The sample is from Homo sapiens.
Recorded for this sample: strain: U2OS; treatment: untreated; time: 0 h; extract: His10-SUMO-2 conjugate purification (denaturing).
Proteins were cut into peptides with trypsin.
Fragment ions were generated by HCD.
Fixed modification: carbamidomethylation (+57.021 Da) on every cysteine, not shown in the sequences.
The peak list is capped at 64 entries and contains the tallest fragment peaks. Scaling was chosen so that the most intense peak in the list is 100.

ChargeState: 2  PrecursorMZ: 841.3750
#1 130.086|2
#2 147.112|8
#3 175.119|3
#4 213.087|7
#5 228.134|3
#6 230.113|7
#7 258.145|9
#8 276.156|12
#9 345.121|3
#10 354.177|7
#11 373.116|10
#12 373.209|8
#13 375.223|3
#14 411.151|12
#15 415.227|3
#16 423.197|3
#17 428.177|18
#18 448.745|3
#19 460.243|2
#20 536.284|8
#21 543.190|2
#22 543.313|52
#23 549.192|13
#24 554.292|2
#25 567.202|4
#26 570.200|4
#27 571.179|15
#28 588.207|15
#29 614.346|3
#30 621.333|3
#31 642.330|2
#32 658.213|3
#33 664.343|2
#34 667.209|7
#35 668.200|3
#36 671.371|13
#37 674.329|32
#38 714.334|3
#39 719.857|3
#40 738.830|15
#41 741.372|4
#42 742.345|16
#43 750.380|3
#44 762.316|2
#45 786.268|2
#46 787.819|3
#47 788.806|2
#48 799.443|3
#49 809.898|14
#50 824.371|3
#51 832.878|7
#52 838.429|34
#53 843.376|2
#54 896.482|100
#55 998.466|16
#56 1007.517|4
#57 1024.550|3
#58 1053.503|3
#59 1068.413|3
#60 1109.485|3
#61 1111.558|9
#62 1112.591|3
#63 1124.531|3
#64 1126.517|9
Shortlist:
1. (pyro)-QSPDCSQPQGAPAVEK - 99%
Theoretical neutral mass: 1680.7413 Da
Share of listed intensity explained: 54%
Taxon: Homo sapiens
Observed mass: 1680.735 Da
Matched peaks:
y1-NH3	130.086
y1	147.112
internal-PD	213.087
y2-H2O	258.145
y2	276.156
internal-QPQ	354.177
internal-PDC	373.116
y3	375.223
b4	411.151
y9^2	448.745
a5	543.190
y5	543.313
b5	571.179
internal-PDCSQ	588.207
y6	614.346
b6	658.213
y7	671.371
y14^2	742.345
b7	786.268
y9	896.482
y10-NH3	1007.517
y10	1024.550
b10	1068.413
y11	1111.558